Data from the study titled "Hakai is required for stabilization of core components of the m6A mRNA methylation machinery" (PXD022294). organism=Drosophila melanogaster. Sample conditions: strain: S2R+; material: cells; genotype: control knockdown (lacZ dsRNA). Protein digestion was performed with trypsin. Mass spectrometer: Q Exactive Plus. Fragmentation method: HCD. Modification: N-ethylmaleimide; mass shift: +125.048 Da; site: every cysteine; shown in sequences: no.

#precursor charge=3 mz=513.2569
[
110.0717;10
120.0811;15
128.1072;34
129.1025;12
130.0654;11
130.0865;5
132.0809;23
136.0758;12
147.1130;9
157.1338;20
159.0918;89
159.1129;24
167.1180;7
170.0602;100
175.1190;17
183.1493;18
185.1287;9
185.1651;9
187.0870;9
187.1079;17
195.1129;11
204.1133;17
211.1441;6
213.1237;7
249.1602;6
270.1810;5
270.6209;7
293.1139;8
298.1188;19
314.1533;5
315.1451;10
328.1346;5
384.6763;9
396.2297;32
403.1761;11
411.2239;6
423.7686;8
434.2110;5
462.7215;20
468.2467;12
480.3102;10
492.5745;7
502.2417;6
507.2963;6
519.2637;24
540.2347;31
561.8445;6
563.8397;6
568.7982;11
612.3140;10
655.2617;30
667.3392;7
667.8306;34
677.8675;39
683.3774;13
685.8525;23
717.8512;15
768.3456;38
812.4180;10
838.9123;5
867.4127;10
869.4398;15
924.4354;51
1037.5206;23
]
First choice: WQSVLGVLDHCR (99%)
Modifications: only the fixed ones; Matched intensity: 48%; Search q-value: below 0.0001; Neutral mass: 1536.749 Da; Stretches of unproven order: W1-Q2
Fragment matches: 175.1190 y1+ +R | 403.1761 y2+ +C | 540.2347 y3+ +H | 270.6209 y3++ | 655.2617 y4+ +D | 328.1346 y4++ | 768.3456 y5+ +L | 384.6763 y5++ | 867.4127 y6+ +V | 434.2110 y6++ | 924.4354 y7+ +G | 462.7215 y7++ | 1037.5206 y8+ +L | 519.2637 y8++ | 568.7982 y9++ +V | 612.3140 y10++ +S | 315.1451 b2+ +WQ | 667.3392 y11-H2O++ | 667.8306 y11-NH3++ | 298.1188 b2-NH3+ | 159.1129 SV-CO internal | 187.1079 SV internal | 270.1810 VLG internal | 110.0717 immonium H | 159.0918 immonium W